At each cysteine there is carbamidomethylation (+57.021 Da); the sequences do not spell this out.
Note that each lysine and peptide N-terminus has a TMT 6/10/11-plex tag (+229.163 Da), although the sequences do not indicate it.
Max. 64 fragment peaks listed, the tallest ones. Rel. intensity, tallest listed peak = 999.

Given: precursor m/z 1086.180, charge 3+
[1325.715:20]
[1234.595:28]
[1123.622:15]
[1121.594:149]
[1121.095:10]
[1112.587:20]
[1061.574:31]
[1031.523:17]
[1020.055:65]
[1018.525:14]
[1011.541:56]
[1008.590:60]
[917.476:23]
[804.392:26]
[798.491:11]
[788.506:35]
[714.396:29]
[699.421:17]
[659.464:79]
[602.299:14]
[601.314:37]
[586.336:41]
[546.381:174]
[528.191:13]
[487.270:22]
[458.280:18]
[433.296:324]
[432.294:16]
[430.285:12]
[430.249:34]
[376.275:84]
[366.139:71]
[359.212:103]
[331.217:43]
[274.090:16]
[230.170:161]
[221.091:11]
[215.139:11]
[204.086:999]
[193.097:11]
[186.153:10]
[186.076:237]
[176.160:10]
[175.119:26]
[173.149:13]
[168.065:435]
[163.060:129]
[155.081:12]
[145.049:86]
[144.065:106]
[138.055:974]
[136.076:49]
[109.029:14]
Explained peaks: 136.076 -> imm(Y), 138.055 -> oxonium HexNAc fragment, 144.065 -> oxonium HexNAc fragment, 168.065 -> oxonium HexNAc-2H2O, 186.076 -> oxonium HexNAc-H2O, 193.097 -> internal GY-CO, 204.086 -> oxonium HexNAc, 215.139 -> internal IT, 221.091 -> internal GY, 230.170 -> whole tag, 331.217 -> a1, 359.212 -> b1, 366.139 -> oxonium HexHexNAc, 376.275 -> y1, 430.249 -> b2, 433.296 -> y2, 487.270 -> b3, 528.191 -> oxonium Hex2HexNAc, 546.381 -> y3, 601.314 -> b4, 659.464 -> y4, 714.396 -> b5, 788.506 -> y5, 1008.590 -> y7, 1020.055 -> Y0++, 1031.523 -> b8, 1121.594 -> Y1++, 1123.622 -> y8, 1325.715 -> y10
Peptide call: EAGN(HexNAc2Hex5)ITTDGYEILGK as its M+1 isotope
Confidence: 90%
Next best: none
Monoisotopic mass: 3254.5217 Da
Intensity explained: 87%
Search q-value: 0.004
Source protein: Collagen alpha-1(XII) chain (COL12A1, Q99715)
Residues: 2676-2690
Species: Homo sapiens
Neutral mass: 3255.518 Da (M+1 peak)
Stretches of unproven order: G9-Y10

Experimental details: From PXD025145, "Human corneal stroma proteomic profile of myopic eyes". The material is from Homo sapiens. Sample details: run type: fraction series; material: corneal stroma tissue (surgical lenticule); clinical group: myopia; tmt channels: low myopia (3 pools) and high myopia (3 pools); fraction: fraction 5. Cleavage enzyme: trypsin. Tandem mass spectra were obtained on Q Exactive by means of HCD fragmentation.